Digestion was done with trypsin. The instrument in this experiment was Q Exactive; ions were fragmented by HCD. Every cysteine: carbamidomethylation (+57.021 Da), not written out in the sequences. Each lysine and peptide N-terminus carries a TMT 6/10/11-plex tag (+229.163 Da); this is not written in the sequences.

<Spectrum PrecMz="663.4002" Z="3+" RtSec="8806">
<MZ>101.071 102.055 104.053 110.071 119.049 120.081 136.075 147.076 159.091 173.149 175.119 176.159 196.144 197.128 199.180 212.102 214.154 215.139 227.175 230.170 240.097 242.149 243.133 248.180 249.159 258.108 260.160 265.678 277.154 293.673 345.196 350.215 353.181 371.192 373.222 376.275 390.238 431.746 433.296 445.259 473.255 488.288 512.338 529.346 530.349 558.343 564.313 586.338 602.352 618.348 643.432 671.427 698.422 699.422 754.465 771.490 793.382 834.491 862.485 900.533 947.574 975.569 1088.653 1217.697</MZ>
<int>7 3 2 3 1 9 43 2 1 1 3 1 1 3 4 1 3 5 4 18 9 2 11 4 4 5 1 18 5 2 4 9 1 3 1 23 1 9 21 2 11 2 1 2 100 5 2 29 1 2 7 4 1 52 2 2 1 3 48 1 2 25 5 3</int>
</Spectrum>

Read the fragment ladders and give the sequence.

The precursor ion (m/z 663.4002, charge 3+) has a neutral mass of 1987.179 Da.

y series, C-terminal residue first, counted from water plus a proton (19.018):
y1 376.275: +357.257 = K(+229.16)
y2 433.296: +57.021 = G
y3 530.349: +97.053 = P
y4 643.432: +113.083 = L/I
y5 771.490: +128.058 = Q
y6 900.533: +129.043 = E
Subtract the last y ion from the whole peptide (MH+): 1087.65 = a gap, left open

b ions read from the N-terminal end; the starting point is a proton (1.007):
b1 345.196: +344.189 = D with the terminal +229.16
b2 473.255: +128.059 = Q
b3 586.338: +113.083 = L/I
b4 699.422: +113.084 = L/I
b5 862.485: +163.063 = Y
b6 975.569: +113.084 = L/I
b7 1088.653: +113.084 = L/I
b8 1217.697: +129.044 = E

Sequence matched: DQLIYLLEQLPGK (theoretical mass 1987.176 Da). The masses do not tell L from I, so that choice is not read from the ladders.

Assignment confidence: 99%
Ion assignments: 101.07 -> Imm-Q; 102.06 -> Imm-E; 136.08 -> Imm-Y; 199.18 -> internal LI-CO; 214.15 -> internal QL-CO; 215.14 -> internal LE-CO; 227.18 -> internal LI; 230.17 -> tag ion; 240.10 -> internal EQ-H2O; 242.15 -> internal QL; 243.13 -> internal LE; 249.16 -> internal IY-CO; 258.11 -> internal EQ; 265.68 -> y3++; 277.15 -> internal IY; 345.20 -> b1; 353.18 -> internal LEQ-H2O; 371.19 -> internal LEQ; 376.28 -> y1; 390.24 -> internal LIY; 433.30 -> y2; 445.26 -> a2; 473.26 -> b2; 512.34 -> y3-H2O; 530.35 -> y3; 558.34 -> a3; 586.34 -> b3; 643.43 -> y4; 671.43 -> a4; 699.42 -> b4; 754.47 -> y5-NH3; 771.49 -> y5; 834.49 -> a5; 862.49 -> b5; 900.53 -> y6; 947.57 -> a6; 975.57 -> b6; 1088.65 -> b7; 1217.70 -> b8